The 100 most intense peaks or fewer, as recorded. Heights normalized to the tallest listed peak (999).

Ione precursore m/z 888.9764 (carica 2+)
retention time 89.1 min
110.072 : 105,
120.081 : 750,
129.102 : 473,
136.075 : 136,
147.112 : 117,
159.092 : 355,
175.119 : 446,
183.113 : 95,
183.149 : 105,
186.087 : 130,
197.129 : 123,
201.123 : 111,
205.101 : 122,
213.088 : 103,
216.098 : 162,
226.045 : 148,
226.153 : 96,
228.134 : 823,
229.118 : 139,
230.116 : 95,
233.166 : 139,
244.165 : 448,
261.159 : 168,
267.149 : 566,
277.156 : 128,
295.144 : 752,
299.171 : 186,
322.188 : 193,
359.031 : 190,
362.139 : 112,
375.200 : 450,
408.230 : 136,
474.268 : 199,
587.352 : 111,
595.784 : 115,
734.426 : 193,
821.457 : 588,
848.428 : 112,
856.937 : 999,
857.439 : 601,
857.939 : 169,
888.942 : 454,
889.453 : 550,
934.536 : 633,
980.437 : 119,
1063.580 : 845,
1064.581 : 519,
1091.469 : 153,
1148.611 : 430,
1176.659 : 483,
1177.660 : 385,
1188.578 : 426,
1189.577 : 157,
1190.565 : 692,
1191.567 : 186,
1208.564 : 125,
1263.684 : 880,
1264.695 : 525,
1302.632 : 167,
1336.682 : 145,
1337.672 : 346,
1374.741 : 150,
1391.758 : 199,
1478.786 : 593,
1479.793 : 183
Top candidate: LNASQSLELSFIVAER (99%)
Monoisotopic mass: 1775.9418 Da; Precursor error: -2.0 ppm; Matched intensity: 48%; Cleavages seen: 13 of 15; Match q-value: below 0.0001; Precursor neutral mass: 1775.938 Da; Order not fixed by the main ion series: L1-N2, A14-E15
Interpreted peaks: 120.081 immonium F, 175.119 y1, 183.113 SL-H2O internal, 186.087 NA internal, 201.123 SL internal, 216.098 SQ internal, 228.134 b2, 233.166 FI-CO internal, 261.159 FI internal, 299.171 b3, 375.200 y3, 474.268 y4, 587.352 y5, 734.426 y6, 821.457 y7, 934.536 y8, 1063.580 y9, 1064.581 y9+i, 1176.659 y10, 1177.660 y10+i, 1263.684 y11, 1264.695 y11+i, 1391.758 y12, 1478.786 y13, 1479.793 y13+i

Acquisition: In terms of species, the sample is from Solanum lycopersicum. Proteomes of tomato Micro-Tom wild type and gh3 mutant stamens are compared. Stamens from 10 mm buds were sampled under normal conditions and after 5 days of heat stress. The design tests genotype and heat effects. Conditions of this sample: strain: Micro-Tom; material: stamens from 10 mm floral buds. The enzyme used for digestion was trypsin. MS used: Q Exactive.